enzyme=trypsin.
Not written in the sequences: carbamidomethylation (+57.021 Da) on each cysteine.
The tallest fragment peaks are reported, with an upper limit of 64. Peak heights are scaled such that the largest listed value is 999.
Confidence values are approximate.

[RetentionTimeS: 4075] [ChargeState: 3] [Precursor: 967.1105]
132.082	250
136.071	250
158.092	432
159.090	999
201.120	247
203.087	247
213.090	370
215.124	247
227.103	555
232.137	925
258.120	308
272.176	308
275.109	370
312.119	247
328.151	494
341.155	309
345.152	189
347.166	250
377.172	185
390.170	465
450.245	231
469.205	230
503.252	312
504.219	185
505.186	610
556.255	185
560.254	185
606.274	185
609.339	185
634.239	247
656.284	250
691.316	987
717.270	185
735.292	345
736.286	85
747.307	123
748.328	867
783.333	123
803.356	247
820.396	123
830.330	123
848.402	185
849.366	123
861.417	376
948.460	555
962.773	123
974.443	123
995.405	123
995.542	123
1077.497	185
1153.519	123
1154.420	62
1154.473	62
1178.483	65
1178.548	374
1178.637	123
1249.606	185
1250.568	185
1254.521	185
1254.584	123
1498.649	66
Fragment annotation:
- y2 +GR, 232.137
- y3 +D, 347.166
- y5 +GV, 503.252
- y7 +GM, 691.316
- y8 +G, 748.328
- y9 +I, 861.417
- y10 +S, 948.460
- y11 +E, 1077.497
- y12 +T, 1178.548
- y13 +A, 1249.606
- b3 +TPE, 328.151
- b6 +YDE, 735.292
- b8 +LF, 995.405
- b11 +SGD, 1254.521
- y1-NH3, 158.092
- b6-H2O, 717.270
- b7-H2O, 830.330
- int SI, 201.120
- int DP, 213.090
- int PE, 227.103
- int WA, 258.120
- int GMGV, 345.152
- int PEY, 390.170
- int PEYD, 505.186
- int PEYDE, 634.239
- int PEYDEL, 747.307
- W immonium, 159.090
- b6 isotope, 736.286
ID: TPEYDELFSGDPIWATESIGGMGVDGR
Match confidence: 0.99
Elemental formula: C127H187N31O45S
Mass error: +2.7 ppm
Bonds covered: 14 of 26
Measured neutral mass: 2898.310 Da
Order not shown by the fragments: T1-E3, Y4-E6, L7-F8, S9-D11, P12-W14, G21-M22, G23-V24, G26-R27